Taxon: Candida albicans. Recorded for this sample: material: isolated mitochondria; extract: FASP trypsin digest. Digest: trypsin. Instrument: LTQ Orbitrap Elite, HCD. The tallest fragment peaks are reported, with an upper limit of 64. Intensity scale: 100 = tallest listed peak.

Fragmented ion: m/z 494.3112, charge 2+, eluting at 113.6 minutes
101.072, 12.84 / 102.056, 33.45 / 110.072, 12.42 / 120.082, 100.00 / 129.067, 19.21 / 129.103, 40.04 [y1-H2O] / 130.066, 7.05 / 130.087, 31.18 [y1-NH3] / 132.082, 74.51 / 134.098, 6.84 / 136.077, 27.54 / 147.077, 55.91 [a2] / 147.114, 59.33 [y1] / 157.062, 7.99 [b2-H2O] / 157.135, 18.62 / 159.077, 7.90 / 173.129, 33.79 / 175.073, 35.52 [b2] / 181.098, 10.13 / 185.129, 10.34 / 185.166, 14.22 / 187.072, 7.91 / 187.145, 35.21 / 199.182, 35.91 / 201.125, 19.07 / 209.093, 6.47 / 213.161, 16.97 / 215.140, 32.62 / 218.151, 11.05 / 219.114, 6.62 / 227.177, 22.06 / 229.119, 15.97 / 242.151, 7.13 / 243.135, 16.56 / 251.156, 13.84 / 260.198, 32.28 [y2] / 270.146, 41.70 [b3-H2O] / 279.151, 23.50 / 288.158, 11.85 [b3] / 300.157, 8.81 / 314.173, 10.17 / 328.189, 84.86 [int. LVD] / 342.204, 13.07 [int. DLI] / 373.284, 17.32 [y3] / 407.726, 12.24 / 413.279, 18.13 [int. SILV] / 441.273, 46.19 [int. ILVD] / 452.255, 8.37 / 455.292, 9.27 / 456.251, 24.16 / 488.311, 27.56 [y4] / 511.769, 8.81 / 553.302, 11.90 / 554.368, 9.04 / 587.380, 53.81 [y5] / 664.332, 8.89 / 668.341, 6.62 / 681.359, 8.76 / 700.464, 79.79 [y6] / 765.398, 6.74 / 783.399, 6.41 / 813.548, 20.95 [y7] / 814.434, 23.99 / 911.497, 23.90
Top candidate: SSILVDLIK
Est. probability: 0.99
Modified residues: none
Elemental formula: C45H82N10O14
Calculated mass: 986.6012 Da
Precursor error: +6.7 ppm
Matched intensity: 44%
Bonds covered: 7 of 8
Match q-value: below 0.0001
Species: Candida albicans
Order not shown by the fragments: none